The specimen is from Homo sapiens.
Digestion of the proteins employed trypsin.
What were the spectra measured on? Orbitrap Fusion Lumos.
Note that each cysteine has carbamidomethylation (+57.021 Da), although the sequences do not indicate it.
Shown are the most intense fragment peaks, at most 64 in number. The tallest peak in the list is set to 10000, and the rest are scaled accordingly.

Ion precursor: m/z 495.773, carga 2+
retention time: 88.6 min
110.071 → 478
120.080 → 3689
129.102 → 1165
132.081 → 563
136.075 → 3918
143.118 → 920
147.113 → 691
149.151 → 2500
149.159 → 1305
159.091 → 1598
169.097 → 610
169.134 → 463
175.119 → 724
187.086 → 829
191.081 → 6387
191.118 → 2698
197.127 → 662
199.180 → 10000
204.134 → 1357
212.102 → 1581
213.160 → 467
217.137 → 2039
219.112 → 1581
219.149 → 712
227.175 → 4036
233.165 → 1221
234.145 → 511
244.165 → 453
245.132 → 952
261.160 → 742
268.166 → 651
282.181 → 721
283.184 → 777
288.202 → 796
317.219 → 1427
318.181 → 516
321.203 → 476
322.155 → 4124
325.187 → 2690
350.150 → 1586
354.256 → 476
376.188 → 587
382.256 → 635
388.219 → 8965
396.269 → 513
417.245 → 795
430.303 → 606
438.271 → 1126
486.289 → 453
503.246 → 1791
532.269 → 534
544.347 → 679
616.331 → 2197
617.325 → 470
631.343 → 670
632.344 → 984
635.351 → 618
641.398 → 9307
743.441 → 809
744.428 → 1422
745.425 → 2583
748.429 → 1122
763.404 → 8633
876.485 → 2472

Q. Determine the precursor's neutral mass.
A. Evaluating 2 × (m/z − 1.00728) gives 989.531 Da.

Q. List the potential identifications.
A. YWPNILGK
P(correct): 99%

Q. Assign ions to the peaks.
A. y1-H2O = 129.102 | Y immonium = 136.075 | y1 = 147.113 | W immonium = 159.091 | y2 = 204.134 | y3 = 317.219 | y6^2 = 321.203 | a2 = 322.155 | int PNI = 325.187 | b2 = 350.150 | y4 = 430.303 | int PNIL = 438.271 | y5 = 544.347 | y6 = 641.398

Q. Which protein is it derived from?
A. Tyrosine-protein phosphatase non-receptor type 13 (PTPN13, Q12923), residues 2322 to 2329.

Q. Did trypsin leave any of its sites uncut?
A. None present.

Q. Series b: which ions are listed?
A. b2.

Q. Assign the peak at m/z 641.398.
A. The ion observed at m/z 641.398 is y6. It represents the last 6 residues (PNILGK), charge 1+.